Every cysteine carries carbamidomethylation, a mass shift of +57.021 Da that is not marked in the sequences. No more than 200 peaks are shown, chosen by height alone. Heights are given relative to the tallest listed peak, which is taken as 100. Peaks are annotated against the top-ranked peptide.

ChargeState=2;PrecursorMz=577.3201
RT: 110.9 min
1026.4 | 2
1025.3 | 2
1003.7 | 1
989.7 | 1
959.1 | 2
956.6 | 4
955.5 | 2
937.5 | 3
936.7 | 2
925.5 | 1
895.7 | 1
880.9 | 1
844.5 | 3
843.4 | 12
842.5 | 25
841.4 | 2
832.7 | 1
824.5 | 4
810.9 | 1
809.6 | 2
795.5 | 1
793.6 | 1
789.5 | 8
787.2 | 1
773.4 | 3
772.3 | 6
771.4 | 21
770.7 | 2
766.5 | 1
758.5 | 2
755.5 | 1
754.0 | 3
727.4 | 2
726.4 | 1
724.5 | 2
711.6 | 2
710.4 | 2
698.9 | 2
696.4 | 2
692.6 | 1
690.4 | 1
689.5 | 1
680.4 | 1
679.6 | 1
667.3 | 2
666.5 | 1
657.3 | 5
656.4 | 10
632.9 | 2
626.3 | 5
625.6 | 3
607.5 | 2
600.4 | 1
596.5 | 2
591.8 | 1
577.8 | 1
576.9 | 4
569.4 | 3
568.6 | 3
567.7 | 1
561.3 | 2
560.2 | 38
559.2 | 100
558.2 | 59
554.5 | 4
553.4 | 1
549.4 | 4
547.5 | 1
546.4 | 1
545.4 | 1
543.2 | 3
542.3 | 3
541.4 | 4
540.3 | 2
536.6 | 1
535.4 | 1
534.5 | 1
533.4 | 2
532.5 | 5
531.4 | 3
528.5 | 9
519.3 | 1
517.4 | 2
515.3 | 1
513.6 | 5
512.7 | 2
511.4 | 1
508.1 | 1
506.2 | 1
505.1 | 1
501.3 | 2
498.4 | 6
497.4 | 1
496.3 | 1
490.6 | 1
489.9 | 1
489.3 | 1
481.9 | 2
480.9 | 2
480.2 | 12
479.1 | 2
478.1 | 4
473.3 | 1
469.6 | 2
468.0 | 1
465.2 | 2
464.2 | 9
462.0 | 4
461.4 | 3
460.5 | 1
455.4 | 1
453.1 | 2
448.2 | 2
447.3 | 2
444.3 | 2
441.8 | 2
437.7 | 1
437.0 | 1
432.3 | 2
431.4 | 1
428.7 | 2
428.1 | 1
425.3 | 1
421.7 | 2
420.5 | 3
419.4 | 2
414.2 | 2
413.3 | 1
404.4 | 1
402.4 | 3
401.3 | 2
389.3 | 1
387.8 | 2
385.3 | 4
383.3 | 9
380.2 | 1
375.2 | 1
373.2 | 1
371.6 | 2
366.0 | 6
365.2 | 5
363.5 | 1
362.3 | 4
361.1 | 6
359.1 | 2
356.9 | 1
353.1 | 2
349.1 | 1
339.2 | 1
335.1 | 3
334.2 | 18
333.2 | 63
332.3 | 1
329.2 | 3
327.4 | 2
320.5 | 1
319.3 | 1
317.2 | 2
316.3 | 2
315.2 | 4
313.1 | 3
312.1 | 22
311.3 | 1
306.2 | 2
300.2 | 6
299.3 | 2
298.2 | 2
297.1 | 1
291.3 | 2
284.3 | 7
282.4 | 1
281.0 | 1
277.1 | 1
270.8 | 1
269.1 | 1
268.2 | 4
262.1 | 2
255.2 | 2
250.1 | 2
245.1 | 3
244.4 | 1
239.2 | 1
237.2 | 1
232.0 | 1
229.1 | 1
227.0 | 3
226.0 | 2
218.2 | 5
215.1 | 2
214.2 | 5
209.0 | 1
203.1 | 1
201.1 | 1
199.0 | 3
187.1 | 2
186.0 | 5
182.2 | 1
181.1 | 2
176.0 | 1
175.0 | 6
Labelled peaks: 218.2 y2 | 528.5 y4 | 656.4 y5 | 771.4 y6 | 842.5 y7 | 955.5 y8 | 199.0 b2 | 312.1 b3 | 383.3 b4 | 498.4 b5 | 626.3 b6 | 789.5 b7 | 824.5 y7-H2O | 937.5 y8-H2O | 480.2 b5-H2O | 284.3 a3 | 657.3 y5 13C | 772.3 y6 13C | 843.4 y7 13C
Suggested sequence: (fo)-VALADKYFAK
How sure: highly likely
Mods: formylation on the N-terminus; Monoisotopic mass: 1152.6179 Da; Precursor mass error: +6.7 ppm; Explained intensity: 22%; Species: Escherichia coli; Observed mass: 1152.626 Da

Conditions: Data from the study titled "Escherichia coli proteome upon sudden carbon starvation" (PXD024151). Sample organism: Escherichia coli. Sample details: material: cells. The protease here was trypsin. The measurements used LTQ Orbitrap Elite as the mass spectrometer and CID for fragmentation. Fragments were measured at unit resolution, so match them within 0.5 m/z.